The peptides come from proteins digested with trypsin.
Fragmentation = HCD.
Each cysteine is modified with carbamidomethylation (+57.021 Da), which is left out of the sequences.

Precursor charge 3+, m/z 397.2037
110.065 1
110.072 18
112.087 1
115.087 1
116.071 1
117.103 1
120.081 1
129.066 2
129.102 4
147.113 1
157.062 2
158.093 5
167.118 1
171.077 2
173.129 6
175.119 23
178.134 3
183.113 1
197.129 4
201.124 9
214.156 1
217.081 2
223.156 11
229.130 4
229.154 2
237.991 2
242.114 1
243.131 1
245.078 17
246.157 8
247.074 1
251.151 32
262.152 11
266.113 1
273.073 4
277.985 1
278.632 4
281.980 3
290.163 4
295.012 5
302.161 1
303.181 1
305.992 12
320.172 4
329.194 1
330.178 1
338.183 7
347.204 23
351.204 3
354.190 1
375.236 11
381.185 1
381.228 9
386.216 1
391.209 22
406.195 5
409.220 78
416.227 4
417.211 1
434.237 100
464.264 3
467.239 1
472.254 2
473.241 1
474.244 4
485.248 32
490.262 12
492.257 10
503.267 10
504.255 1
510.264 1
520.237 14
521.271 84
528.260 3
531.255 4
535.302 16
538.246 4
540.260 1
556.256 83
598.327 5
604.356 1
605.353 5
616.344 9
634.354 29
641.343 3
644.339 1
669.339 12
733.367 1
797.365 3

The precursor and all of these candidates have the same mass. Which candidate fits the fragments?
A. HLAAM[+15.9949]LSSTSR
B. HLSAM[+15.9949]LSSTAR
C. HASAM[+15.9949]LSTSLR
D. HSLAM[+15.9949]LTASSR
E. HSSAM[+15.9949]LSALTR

Option B. The b and y ion matches total 4 for A, 12 for B, 2 for C, 9 for D and 1 for E.

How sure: 99%
Fragment matches:
  175.119 y1
  246.157 y2
  347.204 y3
  434.237 y4
  521.271 y5
  634.354 y6
  251.151 b2
  338.183 b3
  409.220 b4
  556.256 b5
  278.632 b5++
  669.339 b6
  158.093 y1-NH3
  229.130 y2-NH3
  329.194 y3-H2O
  330.178 y3-NH3
  416.227 y4-H2O
  417.211 y4-NH3
  616.344 y6-H2O
  320.172 b3-H2O
  391.209 b4-H2O
  492.257 b5-CH4SO
  538.246 b5-H2O
  223.156 a2
  381.228 a4
  528.260 a5
  641.343 a6
  173.129 int. LS-CO
  183.113 int. LS-H2O
  201.124 int. LS
  110.072 imm. H
  112.087 imm. R-NH3